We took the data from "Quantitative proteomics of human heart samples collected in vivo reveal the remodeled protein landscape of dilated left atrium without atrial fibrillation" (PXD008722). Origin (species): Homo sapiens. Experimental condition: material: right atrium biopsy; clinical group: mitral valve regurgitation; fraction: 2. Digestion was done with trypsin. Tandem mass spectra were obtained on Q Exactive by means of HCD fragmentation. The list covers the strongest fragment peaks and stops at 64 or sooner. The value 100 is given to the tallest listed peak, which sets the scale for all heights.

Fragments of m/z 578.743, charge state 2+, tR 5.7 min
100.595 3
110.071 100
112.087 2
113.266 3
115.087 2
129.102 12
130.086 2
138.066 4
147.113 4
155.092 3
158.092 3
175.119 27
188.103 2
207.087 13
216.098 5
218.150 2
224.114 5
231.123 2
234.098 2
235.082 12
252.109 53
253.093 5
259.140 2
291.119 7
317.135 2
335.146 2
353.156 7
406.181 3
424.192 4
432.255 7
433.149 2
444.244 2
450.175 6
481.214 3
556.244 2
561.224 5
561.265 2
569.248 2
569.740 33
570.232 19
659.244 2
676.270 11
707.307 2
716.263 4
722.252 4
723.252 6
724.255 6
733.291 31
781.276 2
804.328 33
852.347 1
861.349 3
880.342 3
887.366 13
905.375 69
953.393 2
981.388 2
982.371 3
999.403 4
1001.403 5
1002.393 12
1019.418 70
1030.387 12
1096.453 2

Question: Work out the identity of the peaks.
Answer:
imm H 110.071
y9 1019.418
y8 905.375
b2 252.109
precursor-H2O^2 569.740
y7 804.328
y6 733.291
y1 175.119
precursor-NH3^2 570.232
y8-H2O 887.366
b2-NH3 235.082
y9-NH3 1002.393
y5 676.270
b3 353.156
y3 450.175
y9-H2O 1001.403
a2 224.114
NT internal 216.098
b4 424.192
y6-NH3 716.263
b9 982.371
y1-NH3 158.092
b5 481.214
b4-H2O 406.181
imm R-NH3 112.087
y5-NH3 659.244
b2-H2O 234.098
b7 707.307
b3-H2O 335.146
y3-NH3 433.149
NT-CO internal 188.103

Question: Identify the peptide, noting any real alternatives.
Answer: HNTAGPEC[+57.0215]DR [0.99]

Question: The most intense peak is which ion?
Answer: The signal at m/z 110.071 is annotated imm H: the immonium ion of histidine.

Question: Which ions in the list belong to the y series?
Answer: y1, y3, y5, y6, y7, y8 and y9.